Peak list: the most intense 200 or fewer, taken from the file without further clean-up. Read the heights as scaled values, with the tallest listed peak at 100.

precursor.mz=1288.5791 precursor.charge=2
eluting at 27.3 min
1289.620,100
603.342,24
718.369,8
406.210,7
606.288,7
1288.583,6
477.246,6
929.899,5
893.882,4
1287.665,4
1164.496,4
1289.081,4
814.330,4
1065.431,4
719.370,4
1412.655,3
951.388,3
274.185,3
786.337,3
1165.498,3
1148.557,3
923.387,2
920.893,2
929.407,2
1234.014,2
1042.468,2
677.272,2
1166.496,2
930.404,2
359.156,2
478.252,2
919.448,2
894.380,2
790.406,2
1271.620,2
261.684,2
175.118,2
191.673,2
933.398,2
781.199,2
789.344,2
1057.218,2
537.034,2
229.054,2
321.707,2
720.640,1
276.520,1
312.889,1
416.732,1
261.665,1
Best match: (+26)-DKYEDHHNVTYTQEAIEAC(cam)VK
Est. probability: 0.85
Modified residues: an acetaldehyde adduct on the N-terminus and carbamidomethylation on C19 | Intensity explained: 30% | Source protein: ATPase AAA-2 domain protein (Fjoh_2583, A5FGR7) | Location: 386-406 | Organism: Flavobacterium johnsoniae | Residues whose order the peaks leave open: D1-D5, T10-Y11, T12-Q13, C19-K21
Peaks accounted for:
internal TQE 359.156
y3 406.210
y4 477.246
y4 iso1 478.252
y5 606.288
b5 677.272
a6 786.337
y7 790.406
b6 814.330
b14(2+) 893.882
b14(2+) iso1 894.380
y8 919.448
b15-NH3(2+) 920.893
b15(2+) 929.407
b7 951.388
b8 1065.431
y10 1148.557
b9 1164.496
b9 iso1 1165.498
b9 iso2 1166.496
precursor(2+) 1288.583
precursor(2+) iso1 1289.081
y12 1412.655

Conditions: Species of origin: Flavobacterium johnsoniae UW101. Sample conditions: strain: UW101; material: soluble fraction; extract: SDS-PAGE gel bands, trypsin digest. Protease: trypsin. Run on Orbitrap Fusion Lumos.